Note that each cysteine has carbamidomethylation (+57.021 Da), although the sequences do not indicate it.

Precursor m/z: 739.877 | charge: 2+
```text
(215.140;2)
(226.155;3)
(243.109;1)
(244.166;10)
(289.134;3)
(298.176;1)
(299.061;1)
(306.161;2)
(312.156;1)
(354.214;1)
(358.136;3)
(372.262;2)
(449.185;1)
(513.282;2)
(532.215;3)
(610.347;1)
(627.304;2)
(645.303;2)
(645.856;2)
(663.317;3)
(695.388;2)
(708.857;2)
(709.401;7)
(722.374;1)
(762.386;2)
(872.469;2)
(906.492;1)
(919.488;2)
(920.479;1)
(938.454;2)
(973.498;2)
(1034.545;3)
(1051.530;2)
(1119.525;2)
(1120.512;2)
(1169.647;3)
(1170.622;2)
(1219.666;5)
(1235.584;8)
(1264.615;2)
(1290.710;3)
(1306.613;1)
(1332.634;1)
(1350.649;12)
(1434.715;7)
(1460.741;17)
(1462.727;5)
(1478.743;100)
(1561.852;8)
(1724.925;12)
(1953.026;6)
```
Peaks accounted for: none
Proposed sequence: no peptide assigned

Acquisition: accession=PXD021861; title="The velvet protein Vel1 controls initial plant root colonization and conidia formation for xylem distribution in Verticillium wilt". Sample: Verticillium dahliae JR2. The study characterises the four velvet proteins of the plant-pathogenic fungus Verticillium dahliae (Vel1, Vel2, Vel3, Vos1) in development, secondary metabolism and tomato infection. For the proteomics part, GFP-tagged velvet proteins were affinity-purified from vegetative mycelium with GFP-Trap beads and compared with free GFP and wild-type controls to find interaction partners. Conditions of this sample: strain: JR2; material: mycelium; medium: potato dextrose medium; time: 72 h growth; extract: GFP-Trap affinity pull-down. The sample was digested using trypsin. Instrument for these spectra: Q Exactive HF. Multiply charged fragments may be listed at their singly charged m/z, since the data were charge-deconvoluted.